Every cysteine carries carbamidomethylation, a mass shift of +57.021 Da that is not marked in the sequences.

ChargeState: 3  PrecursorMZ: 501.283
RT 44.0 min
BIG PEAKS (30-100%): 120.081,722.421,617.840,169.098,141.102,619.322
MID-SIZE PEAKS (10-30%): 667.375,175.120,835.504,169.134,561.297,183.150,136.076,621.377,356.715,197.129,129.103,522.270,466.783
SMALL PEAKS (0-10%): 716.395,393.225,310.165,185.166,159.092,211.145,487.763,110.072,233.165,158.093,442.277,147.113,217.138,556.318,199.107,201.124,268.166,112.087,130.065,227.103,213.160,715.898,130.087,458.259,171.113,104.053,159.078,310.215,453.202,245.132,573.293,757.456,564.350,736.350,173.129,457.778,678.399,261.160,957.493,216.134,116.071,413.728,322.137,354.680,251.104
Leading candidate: APVLFFDRNPIGR - 99%
Modified residues: none
Theoretical neutral mass: 1500.8201 Da
Explained intensity: 62%
Bond coverage: 9 of 12
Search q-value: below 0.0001
Organism: Mus musculus
Matched peaks: 120.081 = immonium F, 617.840 = y10(2+), 169.098 = b2, 141.102 = a2, 667.375 = y11(2+), 175.120 = y1, 169.134 = int. PV-28, 561.297 = y9(2+), 183.150 = int. PI-28, 356.715 = y6(2+), 197.129 = int. PV, 522.270 = b9-17(2+), 185.166 = int. VL-28, 211.145 = int. PI, 487.763 = y8(2+), 233.165 = int. LF-28, 158.093 = y1-17, 442.277 = y4, 556.318 = y5, 268.166 = b3, 112.087 = immonium R-17, 213.160 = int. VL, 715.898 = y12(2+), 171.113 = int. IG, 310.215 = int. PVL, 261.160 = int. LF, 957.493 = y8-17

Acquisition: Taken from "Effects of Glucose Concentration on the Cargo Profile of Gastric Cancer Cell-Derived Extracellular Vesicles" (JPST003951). The sample is from Mus musculus. The sample: strain: GAN-KP gastric cancer cells; material: extracellular vesicles from conditioned medium. Digestion of the proteins employed trypsin. Spectra from Q Exactive.